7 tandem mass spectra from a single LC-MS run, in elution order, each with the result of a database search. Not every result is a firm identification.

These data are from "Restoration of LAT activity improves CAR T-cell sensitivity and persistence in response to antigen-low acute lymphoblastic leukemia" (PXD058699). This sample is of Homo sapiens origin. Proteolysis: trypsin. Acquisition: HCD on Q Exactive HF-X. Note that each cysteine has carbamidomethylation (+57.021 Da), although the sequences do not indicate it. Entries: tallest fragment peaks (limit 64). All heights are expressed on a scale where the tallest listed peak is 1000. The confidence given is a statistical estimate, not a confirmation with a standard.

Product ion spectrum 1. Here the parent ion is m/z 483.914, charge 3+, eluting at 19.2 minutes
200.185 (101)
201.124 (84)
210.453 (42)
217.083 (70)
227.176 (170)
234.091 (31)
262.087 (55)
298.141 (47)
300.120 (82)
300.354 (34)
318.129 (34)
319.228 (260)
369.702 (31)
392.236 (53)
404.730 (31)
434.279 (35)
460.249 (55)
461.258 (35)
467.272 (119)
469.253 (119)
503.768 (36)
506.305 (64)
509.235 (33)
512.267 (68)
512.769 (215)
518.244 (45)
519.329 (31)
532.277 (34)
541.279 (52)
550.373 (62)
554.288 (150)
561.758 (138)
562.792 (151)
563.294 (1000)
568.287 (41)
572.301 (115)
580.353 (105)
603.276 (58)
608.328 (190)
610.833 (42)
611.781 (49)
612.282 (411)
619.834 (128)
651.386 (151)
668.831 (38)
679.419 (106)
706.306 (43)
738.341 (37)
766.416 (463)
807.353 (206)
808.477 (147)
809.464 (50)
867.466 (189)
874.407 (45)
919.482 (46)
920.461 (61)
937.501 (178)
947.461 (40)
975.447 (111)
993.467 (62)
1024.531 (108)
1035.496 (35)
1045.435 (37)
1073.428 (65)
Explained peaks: 319.228 [y3 +PAK[Label:2H(4)]] | 518.244 [y8(2+)] | 561.758 [y9(2+) +S] | 612.282 [y10(2+) +T] | 668.831 [y11(2+) +I] | 227.176 [b2 +LI] | 550.373 [y5-H3PO4] | 679.419 [y6-H3PO4] | 404.730 [y7-H3PO4(2+)] | 937.501 [y8-H3PO4] | 469.253 [y8-H3PO4(2+)] | 509.235 [y8-H2O(2+)] | 1024.531 [y9-H3PO4] | 512.769 [y9-H3PO4(2+)] | 563.294 [y10-H3PO4(2+)] | 603.276 [y10-H2O(2+)] | 619.834 [y11-H3PO4(2+)] | 217.083 [internal SE] | 300.120 [internal TSE-H2O] | 318.129 [internal TSE]
Interpretation: LITSEEER[Label:13C(6)]S[Phospho]PAK[Label:2H(4)] (almost certain, 99%)
Share of listed intensity explained: 47% | Backbone bonds with an ion: 5 of 11 | Protein match: TP53-binding protein 1 (TP53BP1, Q12888)

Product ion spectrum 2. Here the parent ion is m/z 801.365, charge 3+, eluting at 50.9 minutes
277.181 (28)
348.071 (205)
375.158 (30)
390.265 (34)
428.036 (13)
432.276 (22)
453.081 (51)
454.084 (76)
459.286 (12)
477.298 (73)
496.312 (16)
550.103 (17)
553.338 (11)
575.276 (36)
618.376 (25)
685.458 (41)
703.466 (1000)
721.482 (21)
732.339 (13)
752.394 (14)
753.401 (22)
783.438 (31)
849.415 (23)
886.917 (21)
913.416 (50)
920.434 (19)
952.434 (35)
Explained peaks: 913.416 [y9] | 886.917 [y16(2+)] | 952.434 [y17(2+) +M] | 849.415 [y9-CH4SO] | 920.434 [y17-CH4SO(2+)]
Interpretation: GNNNVMSNYEAYK[Label:2H(4)]PSTGAM[Oxidation]GDR[Label:13C(6)] (about even, 60%)

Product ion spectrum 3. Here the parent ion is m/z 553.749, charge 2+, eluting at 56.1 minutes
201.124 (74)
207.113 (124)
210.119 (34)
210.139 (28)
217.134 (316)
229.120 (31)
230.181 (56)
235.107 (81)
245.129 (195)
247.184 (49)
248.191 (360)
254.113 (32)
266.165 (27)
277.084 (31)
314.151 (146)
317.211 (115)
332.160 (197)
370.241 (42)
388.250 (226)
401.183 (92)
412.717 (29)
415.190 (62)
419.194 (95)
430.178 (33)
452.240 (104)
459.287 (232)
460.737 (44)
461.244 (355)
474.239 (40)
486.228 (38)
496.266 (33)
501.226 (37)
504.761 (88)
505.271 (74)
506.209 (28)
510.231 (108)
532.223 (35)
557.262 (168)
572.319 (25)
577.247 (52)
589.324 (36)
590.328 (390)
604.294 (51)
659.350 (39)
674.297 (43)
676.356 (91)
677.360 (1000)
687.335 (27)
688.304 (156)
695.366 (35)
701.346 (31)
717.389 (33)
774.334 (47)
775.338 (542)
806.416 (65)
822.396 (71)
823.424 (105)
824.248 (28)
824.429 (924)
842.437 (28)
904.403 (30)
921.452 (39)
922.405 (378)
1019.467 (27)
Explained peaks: 248.191 [y2 +PK[Label:2H(4)]] | 415.190 [y3 +S[Phospho]] | 486.228 [y4 +A] | 557.262 [y5 +A] | 688.304 [y6 +M] | 775.338 [y7 +S] | 922.405 [y8 +F] | 1019.467 [y9 +P] | 510.231 [y9(2+)] | 332.160 [b3 +SPF] | 419.194 [b4 +S] | 230.181 [y2-H2O] | 317.211 [y3-H3PO4] | 388.250 [y4-H3PO4] | 459.287 [y5-H3PO4] | 590.328 [y6-H3PO4] | 677.360 [y7-H3PO4] | 824.429 [y8-H3PO4] | 904.403 [y8-H2O] | 412.717 [y8-H3PO4(2+)] | 461.244 [y9-H3PO4(2+)] | 501.226 [y9-H2O(2+)] | 314.151 [b3-H2O] | 401.183 [b4-H2O] | 532.223 [b5-H2O] | 674.297 [b7-H2O] | 504.761 [precursor-H3PO4(2+)] | 207.113 [internal FS-CO] | 217.134 [internal PF-CO] | 235.107 [internal FS] | 245.129 [internal PF]
Interpretation: SPFSMAAS[Phospho]PK[Label:2H(4)] (almost certain, 99%)
Share of listed intensity explained: 82% | Backbone bonds with an ion: 8 of 9 | Protein match: Ubinuclein-2 (UBN2, Q6ZU65)

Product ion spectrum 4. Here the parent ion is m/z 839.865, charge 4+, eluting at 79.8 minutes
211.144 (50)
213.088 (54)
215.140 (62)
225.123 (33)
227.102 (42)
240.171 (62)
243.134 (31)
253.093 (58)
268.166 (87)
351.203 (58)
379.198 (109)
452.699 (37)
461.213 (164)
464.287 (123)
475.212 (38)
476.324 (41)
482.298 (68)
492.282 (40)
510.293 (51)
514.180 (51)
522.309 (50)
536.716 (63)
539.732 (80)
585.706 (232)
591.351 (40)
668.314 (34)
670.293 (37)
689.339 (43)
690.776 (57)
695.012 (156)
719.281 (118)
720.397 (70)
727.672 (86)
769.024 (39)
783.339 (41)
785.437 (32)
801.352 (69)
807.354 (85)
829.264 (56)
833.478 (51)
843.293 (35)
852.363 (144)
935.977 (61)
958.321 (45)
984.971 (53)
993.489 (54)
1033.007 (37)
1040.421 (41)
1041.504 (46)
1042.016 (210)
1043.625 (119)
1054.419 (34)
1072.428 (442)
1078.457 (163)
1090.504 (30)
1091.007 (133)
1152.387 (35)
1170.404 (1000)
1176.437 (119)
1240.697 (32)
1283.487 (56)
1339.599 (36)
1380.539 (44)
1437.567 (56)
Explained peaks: 476.324 [y3 +K[Label:2H(4)]YR[Label:13C(6)]] | 591.351 [y4 +D] | 720.397 [y5 +E] | 833.478 [y6 +L] | 1043.625 [y8 +PL] | 522.309 [y8(2+)] | 984.971 [y16(2+)] | 1091.007 [y18(2+) +PD] | 727.672 [y18(3+)] | 668.314 [b6] | 783.339 [b7 +D] | 1176.437 [b10 +S[Phospho]PE] | 1240.697 [y10-H3PO4] | 785.437 [y13-H3PO4(2+)] | 935.977 [y16-H3PO4(2+)] | 993.489 [y17-H3PO4(2+)] | 1042.016 [y18-H3PO4(2+)] | 852.363 [b8-H3PO4] | 475.212 [b9-H3PO4(2+)] | 1078.457 [b10-H3PO4] | 539.732 [b10-H3PO4(2+)] | 514.180 [internal PDGED]
Interpretation: K[Label:2H(4)]GFNGCDS[Phospho]PEPDGEDSLEQS[Phospho]PLLEDK[Label:2H(4)]YR[Label:13C(6)] (highly likely, 90%) or K[Label:2H(4)]GFNGCDS[Phospho]PEPDGEDS[Phospho]LEQSPLLEDK[Label:2H(4)]YR[Label:13C(6)] (less likely, 10%)
Share of listed intensity explained: 30% | Backbone bonds with an ion: 9 of 27 | Protein match: Myocyte-specific enhancer factor 2D (MEF2D, Q14814)

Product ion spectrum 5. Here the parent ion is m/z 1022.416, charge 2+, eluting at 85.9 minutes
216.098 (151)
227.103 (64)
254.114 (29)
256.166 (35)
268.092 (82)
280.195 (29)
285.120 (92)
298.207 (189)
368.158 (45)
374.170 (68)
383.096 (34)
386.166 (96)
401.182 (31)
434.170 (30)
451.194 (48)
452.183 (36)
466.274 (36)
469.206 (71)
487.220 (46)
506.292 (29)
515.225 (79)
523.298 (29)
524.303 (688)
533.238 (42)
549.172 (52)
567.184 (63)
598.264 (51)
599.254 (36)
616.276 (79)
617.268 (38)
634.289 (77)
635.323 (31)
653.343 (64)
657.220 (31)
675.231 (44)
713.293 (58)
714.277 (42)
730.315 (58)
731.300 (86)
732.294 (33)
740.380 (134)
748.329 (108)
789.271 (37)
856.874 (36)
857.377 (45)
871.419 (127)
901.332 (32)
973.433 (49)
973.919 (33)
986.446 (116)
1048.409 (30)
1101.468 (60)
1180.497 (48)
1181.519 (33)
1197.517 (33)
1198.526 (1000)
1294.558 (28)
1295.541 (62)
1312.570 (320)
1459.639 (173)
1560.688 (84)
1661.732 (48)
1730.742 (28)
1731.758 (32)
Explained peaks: 298.207 [y2 +FK[Label:2H(4)]] | 524.303 [y4 +PE] | 653.343 [y5 +E] | 740.380 [y6 +S] | 871.419 [y7 +M] | 986.446 [y8 +D] | 1101.468 [y9 +D] | 1198.526 [y10 +P] | 1312.570 [y11 +N] | 1459.639 [y12 +F] | 1560.688 [y13 +T] | 1661.732 [y14 +T] | 216.098 [b2 +SQ] | 383.096 [b3 +S[Phospho]] | 280.195 [y2-H2O] | 506.292 [y4-H2O] | 1294.558 [y11-H2O] | 1295.541 [y11-NH3] | 1730.742 [y15-H3PO4] | 285.120 [b3-H3PO4] | 386.166 [b4-H3PO4] | 487.220 [b5-H3PO4] | 567.184 [b5-H2O] | 634.289 [b6-H3PO4] | 748.329 [b7-H3PO4] | 973.433 [precursor-H3PO4(2+)] | 227.103 [internal EP] | 374.170 [internal PEF] | 675.231 [internal PDDMSE] | 1731.758 [y15-H3PO4 iso1]
Interpretation: SQS[Phospho]TTFNPDDMSEPEFK[Label:2H(4)] (almost certain, 98%)
Share of listed intensity explained: 73% | Backbone bonds with an ion: 13 of 16 | Protein match: Liprin-beta-1 (PPFIBP1, Q86W92)

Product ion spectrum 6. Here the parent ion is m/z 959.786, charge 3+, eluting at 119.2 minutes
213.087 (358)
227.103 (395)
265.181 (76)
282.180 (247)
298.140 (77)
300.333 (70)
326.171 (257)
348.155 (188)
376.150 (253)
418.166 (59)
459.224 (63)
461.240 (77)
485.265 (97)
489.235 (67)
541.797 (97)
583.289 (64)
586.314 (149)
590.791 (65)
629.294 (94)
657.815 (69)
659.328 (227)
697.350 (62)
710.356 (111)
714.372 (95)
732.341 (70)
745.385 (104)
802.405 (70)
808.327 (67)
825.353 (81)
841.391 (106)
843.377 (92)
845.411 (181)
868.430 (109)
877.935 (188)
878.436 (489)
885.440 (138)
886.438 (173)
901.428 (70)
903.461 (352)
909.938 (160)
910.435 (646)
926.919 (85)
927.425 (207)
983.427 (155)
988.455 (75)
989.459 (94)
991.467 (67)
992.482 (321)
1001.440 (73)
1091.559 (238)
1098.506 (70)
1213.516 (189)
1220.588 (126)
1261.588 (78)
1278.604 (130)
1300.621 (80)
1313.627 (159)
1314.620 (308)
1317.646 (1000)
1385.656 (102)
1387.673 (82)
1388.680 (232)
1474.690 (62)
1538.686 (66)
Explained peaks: 265.181 [y2 +NK[Label:2H(4)]] | 485.265 [y4 +GY] | 586.314 [y5 +T] | 714.372 [y6 +Q] | 845.411 [y7 +M] | 992.482 [y8 +F] | 1091.559 [y9 +V] | 1220.588 [y10 +E] | 1317.646 [y11 +P] | 659.328 [y11(2+)] | 1388.680 [y12 +A] | 843.377 [b7] | 1001.440 [b9 +GT] | 1213.516 [b11 +PD] | 697.350 [y6-NH3] | 1300.621 [y11-NH3] | 459.224 [b4-NH3] | 745.385 [b7-H3PO4] | 825.353 [b7-H2O] | 802.405 [b8-H3PO4] | 903.461 [b9-H3PO4] | 983.427 [b9-H2O] | 1278.604 [b12-H3PO4] | 213.087 [internal PD] | 227.103 [internal PE] | 282.180 [internal IAP] | 298.140 [internal APE] | 326.171 [internal PEV] | 376.150 [internal PDY] | 489.235 [internal PDYI] | 732.341 [internal PEVFMQ]
Interpretation: QLAYS[Phospho]TVGTPDYIAPEVFMQTGYNK[Label:2H(4)] (highly likely, 85%) or QLAYST[Phospho]VGTPDYIAPEVFMQTGYNK[Label:2H(4)] (less likely, 10%)
Share of listed intensity explained: 57% | Backbone bonds with an ion: 13 of 24 | Protein match: Serine/threonine-protein kinase 38-like (STK38L, Q9Y2H1)

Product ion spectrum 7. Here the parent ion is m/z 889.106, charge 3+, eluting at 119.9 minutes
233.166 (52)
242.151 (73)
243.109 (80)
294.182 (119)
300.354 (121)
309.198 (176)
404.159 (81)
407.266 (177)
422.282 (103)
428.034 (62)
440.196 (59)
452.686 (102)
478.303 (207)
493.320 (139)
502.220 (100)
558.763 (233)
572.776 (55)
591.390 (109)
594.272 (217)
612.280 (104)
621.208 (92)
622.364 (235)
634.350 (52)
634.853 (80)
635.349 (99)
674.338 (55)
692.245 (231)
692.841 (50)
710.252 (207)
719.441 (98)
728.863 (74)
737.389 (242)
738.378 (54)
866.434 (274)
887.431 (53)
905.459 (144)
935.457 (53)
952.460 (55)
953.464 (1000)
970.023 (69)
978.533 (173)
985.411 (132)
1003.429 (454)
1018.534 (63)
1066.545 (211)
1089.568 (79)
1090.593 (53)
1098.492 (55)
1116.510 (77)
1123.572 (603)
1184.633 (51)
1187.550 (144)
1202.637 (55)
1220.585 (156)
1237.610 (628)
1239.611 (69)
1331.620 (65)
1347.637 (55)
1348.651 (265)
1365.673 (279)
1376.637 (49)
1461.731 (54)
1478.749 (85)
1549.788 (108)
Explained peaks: 309.198 [y2 +QR[Label:13C(6)]] | 422.282 [y3 +L] | 493.320 [y4 +A] | 622.364 [y5 +E] | 737.389 [y6 +D] | 866.434 [y7 +E] | 953.464 [y8 +S] | 1066.545 [y9 +L] | 1123.572 [y10 +G] | 1237.610 [y11 +N] | 1365.673 [y12 +Q] | 1478.749 [y13 +L] | 1549.788 [y14 +A] | 978.533 [y18(2+)] | 710.252 [b6] | 1003.429 [b9 +PPV] | 1116.510 [b10 +I] | 1187.550 [b11 +A] | 935.457 [y8-H2O] | 1220.585 [y11-NH3] | 1348.651 [y12-NH3] | 674.338 [y12-H2O(2+)] | 1461.731 [y13-NH3] | 970.023 [y18-NH3(2+)] | 440.196 [b4-H3PO4] | 621.208 [b5-H2O] | 612.280 [b6-H3PO4] | 692.245 [b6-H2O] | 905.459 [b9-H3PO4] | 985.411 [b9-H2O] | 1018.534 [b10-H3PO4] | 1098.492 [b10-H2O] | 1089.568 [b11-H3PO4] | 242.151 [internal LQ] | 243.109 [internal QN] | 294.182 [internal PPV] | 407.266 [internal PPVI] | 478.303 [internal PPVIA] | 591.390 [internal PPVIAL]
Interpretation: S[Phospho]PSWTAPPVIALQNGLSEDEALQR[Label:13C(6)] (more likely than not, 75%) or SPS[Phospho]WTAPPVIALQNGLSEDEALQR[Label:13C(6)] (less likely, 20%)
Protein match: AN1-type zinc finger protein 2B (ZFAND2B, Q8WV99)